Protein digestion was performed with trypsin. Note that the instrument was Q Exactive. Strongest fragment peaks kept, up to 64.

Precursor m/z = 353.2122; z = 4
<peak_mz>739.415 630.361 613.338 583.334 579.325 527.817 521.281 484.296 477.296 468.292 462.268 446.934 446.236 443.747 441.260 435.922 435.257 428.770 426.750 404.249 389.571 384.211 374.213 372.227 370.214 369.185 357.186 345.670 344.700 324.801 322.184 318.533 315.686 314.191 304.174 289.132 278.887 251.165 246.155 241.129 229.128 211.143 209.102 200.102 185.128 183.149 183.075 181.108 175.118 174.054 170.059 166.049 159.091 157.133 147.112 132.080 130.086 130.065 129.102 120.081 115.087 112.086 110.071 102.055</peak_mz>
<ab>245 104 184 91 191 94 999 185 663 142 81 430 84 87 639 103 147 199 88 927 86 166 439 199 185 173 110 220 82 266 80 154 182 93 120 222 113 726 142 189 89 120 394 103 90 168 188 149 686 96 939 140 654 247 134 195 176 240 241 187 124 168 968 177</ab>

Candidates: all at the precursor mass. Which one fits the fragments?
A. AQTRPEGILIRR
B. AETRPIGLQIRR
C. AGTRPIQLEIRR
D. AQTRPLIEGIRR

Which one? D, AQTRPLIEGIRR.

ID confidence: 99%
Peak annotations: 175.12: y1, 251.17: y4^2, 630.36: y5, 315.69: y5^2, 372.23: y6^2, 428.77: y7^2, 477.30: y8^2, 318.53: y8^3, 404.25: y10^3, 446.93: y11^3, 200.10: b2, 229.13: b4^2, 314.19: y2-17, 484.30: y4-17, 613.34: y5-17, 468.29: y8-18^2, 183.08: b2-17, 102.06: immonium E, 112.09: immonium R-17